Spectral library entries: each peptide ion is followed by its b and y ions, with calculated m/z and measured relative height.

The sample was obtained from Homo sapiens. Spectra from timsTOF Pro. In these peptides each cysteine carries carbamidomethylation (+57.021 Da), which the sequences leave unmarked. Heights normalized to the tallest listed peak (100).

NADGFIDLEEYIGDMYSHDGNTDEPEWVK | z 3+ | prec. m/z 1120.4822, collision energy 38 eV
(432.261, 21) = y3 | (505.204, 55) = b5 | (618.288, 41) = b6 | (658.356, 22) = y5 |
(713.815, 51) = y12²⁺ | (733.315, 32) = b7 | (787.398, 48) = y6 | (838.863, 67) = y14²⁺ |
(846.399, 73) = b8 | (975.442, 40) = b9 | (990.407, 100) = y17²⁺ | (1104.484, 21) = b10 |
(1117.516, 36) = y9 | (1193.002, 22) = y20²⁺ | (1257.524, 45) = y21²⁺ | (1267.548, 33) = b11 |
(1351.545, 37) = b24²⁺ | (1380.632, 30) = b12 | (1464.593, 40) = b26²⁺

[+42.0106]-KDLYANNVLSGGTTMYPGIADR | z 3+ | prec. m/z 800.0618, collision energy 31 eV
(361.183, 84) = y3 | (396.206, 66) = y7²⁺ | (474.267, 47) = y4 | (531.289, 100) = y5 |
(591.285, 79) = y11²⁺ | (628.341, 98) = y6 | (663.311, 39) = y13²⁺ | (791.405, 48) = y7 |
(804.390, 27) = b15²⁺ | (885.922, 40) = b16²⁺ | (1019.501, 44) = b19²⁺ | (1023.493, 51) = y9

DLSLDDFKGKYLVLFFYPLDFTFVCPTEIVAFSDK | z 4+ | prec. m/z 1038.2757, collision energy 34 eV
(496.240, 63) = y4 | (553.790, 83) = y10²⁺ | (567.277, 41) = y5 | (633.805, 56) = y11²⁺ |
(683.340, 69) = y12²⁺ | (698.361, 69) = b12²⁺ | (747.896, 100) = b13²⁺ | (756.874, 79) = y13²⁺ |
(779.430, 24) = y7 | (908.472, 46) = y8 | (951.506, 49) = b16²⁺ | (1033.038, 70) = b17²⁺ |
(1106.573, 52) = y10 | (1138.106, 46) = b19²⁺ | (1266.604, 23) = y11 | (1319.678, 94) = b22²⁺ |
(1442.746, 27) = b24²⁺

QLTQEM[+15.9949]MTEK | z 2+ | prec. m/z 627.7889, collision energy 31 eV
(242.150, 100) = b2 | (276.155, 85) = y2 | (343.198, 80) = b3 | (377.203, 91) = y3 |
(471.256, 55) = b4 | (508.244, 88) = y4 | (600.299, 59) = b5 | (655.279, 32) = y5 |
(784.322, 99) = y6 | (912.380, 55) = y7 | (1013.428, 95) = y8 | (1126.512, 34) = y9

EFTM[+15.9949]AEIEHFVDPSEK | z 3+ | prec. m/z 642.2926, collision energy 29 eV
(277.118, 49) = b2 | (363.187, 33) = y3 | (378.166, 55) = b3 | (460.240, 100) = y4 |
(479.735, 85) = y8²⁺ | (525.201, 29) = b4 | (544.256, 63) = y9²⁺ | (552.737, 39) = b9²⁺ |
(575.267, 50) = y5 | (600.798, 53) = y10²⁺ | (665.320, 31) = y11²⁺ | (674.336, 72) = y6 |
(700.838, 88) = y12²⁺ | (725.281, 28) = b6 | (733.319, 59) = b12²⁺ | (774.356, 65) = y13²⁺ |
(821.404, 39) = y7 | (824.880, 38) = y14²⁺ | (825.361, 30) = b14²⁺ | (958.463, 30) = y8 |
(1200.589, 26) = y10

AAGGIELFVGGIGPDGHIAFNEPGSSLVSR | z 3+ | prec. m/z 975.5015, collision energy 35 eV
(257.124, 44) = b4 | (262.151, 75) = y2 | (370.208, 69) = b5 | (474.303, 36) = y4 |
(499.251, 47) = b6 | (612.335, 81) = b7 | (757.392, 39) = y14²⁺ | (759.404, 100) = b8 |
(774.894, 46) = b17²⁺ | (785.902, 47) = y15²⁺ | (802.442, 60) = y8 | (831.436, 80) = b18²⁺ |
(858.472, 42) = b9 | (891.942, 25) = y17²⁺ | (915.493, 33) = b10 | (920.453, 16) = y18²⁺ |
(972.515, 27) = b11 | (976.995, 79) = y19²⁺ | (1005.506, 61) = y20²⁺ | (1034.016, 69) = y21²⁺ |
(1062.031, 50) = b22²⁺ | (1083.551, 51) = y22²⁺ | (1085.599, 39) = b12 | (1157.085, 35) = y23²⁺ |
(1192.596, 59) = y11 | (1213.627, 70) = y24²⁺ | (1263.633, 6) = y12 | (1278.148, 71) = y25²⁺

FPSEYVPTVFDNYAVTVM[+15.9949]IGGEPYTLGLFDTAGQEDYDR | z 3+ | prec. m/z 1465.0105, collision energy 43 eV
(697.279, 53) = y5 | (882.359, 100) = y7 | (953.396, 77) = y8 | (980.950, 94) = y17²⁺ |
(1020.504, 42) = b9 | (1054.444, 53) = y9 | (1169.471, 26) = y10 | (1282.599, 78) = b11 |
(1486.645, 11) = y13

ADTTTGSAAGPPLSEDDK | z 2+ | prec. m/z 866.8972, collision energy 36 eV
(506.209, 25) = y4 | (593.241, 83) = y5 | (705.305, 39) = b8 | (776.342, 100) = b9 |
(833.364, 35) = b10 | (900.431, 31) = y8 | (957.452, 81) = y9 | (1099.527, 19) = y11 |
(1186.559, 44) = y12 | (1243.580, 35) = y13

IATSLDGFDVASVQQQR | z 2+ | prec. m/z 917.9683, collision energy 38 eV
(286.176, 46) = b3 | (303.178, 39) = y2 | (373.208, 74) = b4 | (431.236, 32) = y3 |
(486.292, 40) = b5 | (559.295, 89) = y4 | (601.319, 100) = b6 | (658.341, 49) = b7 |
(658.363, 80) = y5 | (745.395, 86) = y6 | (805.409, 64) = b8 | (816.432, 94) = y7 |
(915.501, 30) = y8 | (920.436, 38) = b9 | (1019.504, 31) = b10 | (1030.528, 47) = y9 |
(1090.542, 35) = b11 | (1177.573, 22) = b12 | (1177.596, 25) = y10 | (1234.617, 55) = y11 |
(1276.642, 16) = b13 | (1349.644, 25) = y12 | (1404.701, 14) = b14 | (1462.729, 7) = y13 |
(1549.760, 16) = y14

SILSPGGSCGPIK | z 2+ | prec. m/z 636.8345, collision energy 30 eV
(314.207, 100) = b3 | (401.239, 35) = b4 | (574.302, 60) = y5 | (612.335, 69) = b7 |
(661.334, 60) = y6 | (718.355, 24) = y7 | (775.377, 19) = y8 | (872.429, 30) = y9 |
(959.461, 27) = y10 | (1072.546, 43) = y11